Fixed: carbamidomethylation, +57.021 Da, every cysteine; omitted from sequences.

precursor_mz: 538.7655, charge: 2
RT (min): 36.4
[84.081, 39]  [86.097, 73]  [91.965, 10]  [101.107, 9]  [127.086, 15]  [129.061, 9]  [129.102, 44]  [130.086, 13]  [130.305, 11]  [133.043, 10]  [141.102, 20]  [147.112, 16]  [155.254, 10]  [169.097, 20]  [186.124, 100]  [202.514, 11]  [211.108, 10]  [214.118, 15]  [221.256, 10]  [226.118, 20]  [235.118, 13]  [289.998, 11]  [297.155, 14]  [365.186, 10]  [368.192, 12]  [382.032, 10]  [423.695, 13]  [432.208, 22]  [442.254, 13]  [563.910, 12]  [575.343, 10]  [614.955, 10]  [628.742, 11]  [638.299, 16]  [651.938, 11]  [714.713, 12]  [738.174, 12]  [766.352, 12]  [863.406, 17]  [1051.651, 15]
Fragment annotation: 147.11 y1, 365.19 y3, 638.30 y6, 766.35 y7, 863.41 y8, 432.21 y8^2, 214.12 b2, 129.10 y1-H2O, 130.09 y1-NH3, 423.70 y8-NH3^2, 186.12 a2, 297.16 int(PQA), 368.19 int(PQAA), 84.08 imm K-NH3, 101.11 imm K
ID: NVPQAAMSMK - firm, 99%
Modified residues: none; Formula: C44H77N13O14S2; Calculated mass: 1075.5154 Da; Explained intensity: 49%; Bonds covered: 5 of 9; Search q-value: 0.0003; Organism: Sparus aurata

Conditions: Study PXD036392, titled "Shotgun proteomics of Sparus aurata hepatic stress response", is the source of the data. Organism: Sparus aurata. Sample details: material: liver; trial: net handling; time: 45 days. The proteins had been digested by trypsin. MS/MS acquired on Q Exactive.